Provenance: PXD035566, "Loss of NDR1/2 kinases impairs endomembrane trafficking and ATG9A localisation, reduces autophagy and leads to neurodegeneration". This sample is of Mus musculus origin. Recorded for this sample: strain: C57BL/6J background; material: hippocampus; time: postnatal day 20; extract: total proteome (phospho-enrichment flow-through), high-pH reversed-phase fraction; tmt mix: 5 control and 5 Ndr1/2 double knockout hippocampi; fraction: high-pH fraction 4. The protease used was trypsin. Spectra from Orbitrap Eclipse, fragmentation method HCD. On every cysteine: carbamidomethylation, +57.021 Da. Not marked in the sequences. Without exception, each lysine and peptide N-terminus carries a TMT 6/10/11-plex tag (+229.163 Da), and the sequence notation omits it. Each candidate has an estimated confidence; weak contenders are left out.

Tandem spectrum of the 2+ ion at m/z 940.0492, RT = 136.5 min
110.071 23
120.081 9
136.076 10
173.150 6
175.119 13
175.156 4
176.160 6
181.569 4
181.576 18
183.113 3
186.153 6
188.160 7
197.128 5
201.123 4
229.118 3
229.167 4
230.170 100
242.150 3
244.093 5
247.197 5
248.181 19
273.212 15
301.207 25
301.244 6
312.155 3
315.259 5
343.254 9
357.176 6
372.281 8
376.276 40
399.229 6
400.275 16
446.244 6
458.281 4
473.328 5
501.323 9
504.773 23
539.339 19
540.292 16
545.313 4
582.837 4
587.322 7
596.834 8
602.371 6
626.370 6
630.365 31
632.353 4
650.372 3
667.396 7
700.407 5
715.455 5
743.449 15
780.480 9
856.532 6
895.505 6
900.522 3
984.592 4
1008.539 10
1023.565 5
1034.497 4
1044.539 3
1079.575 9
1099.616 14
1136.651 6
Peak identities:
376.276 → y1 +K
539.339 → y2 +Y
667.396 → y3 +Q
780.480 → y4 +I
895.505 → y5 +D
1023.565 → y6 +Q
1136.651 → y7 +L
301.207 → b1 +A
400.275 → b2 +V
501.323 → b3 +T
630.365 → b4 +E
743.449 → b5 +I
856.532 → b6 +L
984.592 → b7 +Q
1099.616 → b8 +D
650.372 → y3-NH3
273.212 → a1
372.281 → a2
473.328 → a3
602.371 → a4
715.455 → a5
357.176 → internal LQD
136.076 → imm(Y)
230.170 → tag ion
Peptide: AVTEILQDIQYK (prob. 99%)
Mods: only the fixed ones
Elemental formula: C80[13C]8H145N17[15N]2O25
Matched intensity: 56%
Bonds covered: 11 of 11
Organism: Mus musculus
Neutral mass: 1878.084 Da
Residues whose order the peaks leave open: none